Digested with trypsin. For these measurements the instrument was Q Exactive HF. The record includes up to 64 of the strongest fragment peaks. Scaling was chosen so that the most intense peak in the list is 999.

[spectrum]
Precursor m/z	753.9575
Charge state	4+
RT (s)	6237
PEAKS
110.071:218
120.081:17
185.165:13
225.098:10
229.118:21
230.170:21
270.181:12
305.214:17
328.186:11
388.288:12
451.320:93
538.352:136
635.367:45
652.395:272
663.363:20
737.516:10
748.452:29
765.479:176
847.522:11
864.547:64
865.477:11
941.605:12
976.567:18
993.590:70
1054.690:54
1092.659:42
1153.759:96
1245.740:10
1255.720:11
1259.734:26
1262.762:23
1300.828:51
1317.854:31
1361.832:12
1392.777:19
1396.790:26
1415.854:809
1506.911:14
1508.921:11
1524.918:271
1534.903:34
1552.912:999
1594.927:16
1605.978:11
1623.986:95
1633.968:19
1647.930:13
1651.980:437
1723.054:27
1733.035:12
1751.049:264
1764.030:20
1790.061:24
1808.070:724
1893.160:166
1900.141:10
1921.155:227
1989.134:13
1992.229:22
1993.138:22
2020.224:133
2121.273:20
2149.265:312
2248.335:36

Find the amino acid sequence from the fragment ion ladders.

Given a precursor m/z of 753.9575 and a charge of 4+, the neutral mass equals 3011.801 Da.

Series: y; read from: C-terminus; start: water plus a proton (19.018):
y1 451.320: +432.302 = K(+304.21)
y2 538.352: +87.032 = S
y3 652.395: +114.043 = N
y4 765.479: +113.084 = L/I
y5 864.547: +99.068 = V
y6 993.590: +129.043 = E
y7 1092.659: +99.069 = V
y9 1262.762: +170.103 = a gap, perhaps A + V, or G + L/I
y10 1361.832: +99.070 = V
What remains between the final y ion and the whole peptide (MH+)? 1650.98 = a stretch of undetermined residues

Start at 1.007 (a proton) and follow the b series from the N-terminus:
b1 737.516: +736.509 = K(+304.21) with the terminal +304.21
b3 941.605: +204.089 = a gap, perhaps F + G
b4 1054.690: +113.085 = L/I
b5 1153.759: +99.069 = V
b6 1300.828: +147.069 = F
b7 1415.854: +115.026 = D
b8 1552.912: +137.058 = H
b9 1651.980: +99.068 = V
b10 1751.049: +99.069 = V
b11 1808.070: +57.021 = G
b12 1921.155: +113.085 = L/I
b13 2020.224: +99.069 = V
b14 2149.265: +129.041 = E
b15 2248.335: +99.070 = V

What the steps support is (tmtpro)-K(tmtpro)[204.089]LVFDHVVGLVEVLNSK(tmtpro); they leave the rest open. Leu and Ile weigh the same, so both are written L.

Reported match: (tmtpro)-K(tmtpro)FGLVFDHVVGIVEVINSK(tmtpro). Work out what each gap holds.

204.089 Da is FG, whose residues add up to 204.090.
Whole peptide: calculated 3011.799 Da, measured 3011.801.

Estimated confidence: 0.99
Marked peaks: imm(H) (110.071), imm(F) (120.081), internal-VE (229.118), internal-GLV (270.181), cleaved tag (305.214), internal-VEV (328.186), y1+ (451.320), y2+ (538.352), y3-NH3+ (635.367), y3+ (652.395), b1+ (737.516), y4-NH3+ (748.452), y4+ (765.479), y5-NH3+ (847.522), y5+ (864.547), b3+ (941.605), y6-NH3+ (976.567), y6+ (993.590), b4+ (1054.690), y7+ (1092.659), b5+ (1153.759), y9-NH3+ (1245.740), y9+ (1262.762), b6+ (1300.828), y10+ (1361.832), b7+ (1415.854), parent++ (1506.911), a8+ (1524.918), b8-H2O+ (1534.903), b8+ (1552.912), a9+ (1623.986), b9-H2O+ (1633.968), b9+ (1651.980), a10+ (1723.054), b10-H2O+ (1733.035), b10+ (1751.049), b11-H2O+ (1790.061), b11+ (1808.070), a12+ (1893.160), b12+ (1921.155), a13+ (1992.229), b13+ (2020.224), a14+ (2121.273), b14+ (2149.265), b15+ (2248.335)